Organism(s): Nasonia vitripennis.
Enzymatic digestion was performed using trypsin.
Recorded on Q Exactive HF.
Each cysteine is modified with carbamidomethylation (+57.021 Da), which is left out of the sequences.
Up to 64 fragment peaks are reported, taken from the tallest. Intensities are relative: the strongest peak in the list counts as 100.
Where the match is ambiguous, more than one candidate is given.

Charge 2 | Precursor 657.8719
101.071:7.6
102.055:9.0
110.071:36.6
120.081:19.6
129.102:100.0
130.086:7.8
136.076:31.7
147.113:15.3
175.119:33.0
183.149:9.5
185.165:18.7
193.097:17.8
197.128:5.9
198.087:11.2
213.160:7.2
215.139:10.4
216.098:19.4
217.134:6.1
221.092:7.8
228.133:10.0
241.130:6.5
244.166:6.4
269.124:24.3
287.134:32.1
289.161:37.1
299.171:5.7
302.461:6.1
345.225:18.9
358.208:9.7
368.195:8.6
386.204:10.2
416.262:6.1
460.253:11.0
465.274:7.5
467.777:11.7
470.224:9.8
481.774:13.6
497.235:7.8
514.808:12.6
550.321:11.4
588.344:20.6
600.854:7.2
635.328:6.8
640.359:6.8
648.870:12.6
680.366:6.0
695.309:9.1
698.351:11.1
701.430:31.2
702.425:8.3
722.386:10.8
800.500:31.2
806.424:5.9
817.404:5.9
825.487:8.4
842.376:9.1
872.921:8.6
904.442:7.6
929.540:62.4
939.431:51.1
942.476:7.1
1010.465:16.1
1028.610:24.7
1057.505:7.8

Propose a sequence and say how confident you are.
GGTAVEVIKDAVR (99%)

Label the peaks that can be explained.
| m/z | ion |
|---|---|
| 102.055 | immonium E |
| 175.119 | y(1) |
| 198.087 | b(3)-H2O |
| 216.098 | b(3) |
| 269.124 | b(4)-H2O |
| 287.134 | b(4) |
| 345.225 | y(3) |
| 358.208 | a(5) |
| 368.195 | b(5)-H2O |
| 386.204 | b(5) |
| 460.253 | y(4) |
| 465.274 | y(8) 2+ |
| 497.235 | b(6)-H2O |
| 514.808 | y(9) 2+ |
| 550.321 | y(10) 2+ |
| 588.344 | y(5) |
| 600.854 | y(11) 2+ |
| 648.870 | precursor-H2O 2+ |
| 701.430 | y(6) |
| 800.500 | y(7) |
| 929.540 | y(8) |
| 1028.610 | y(9) |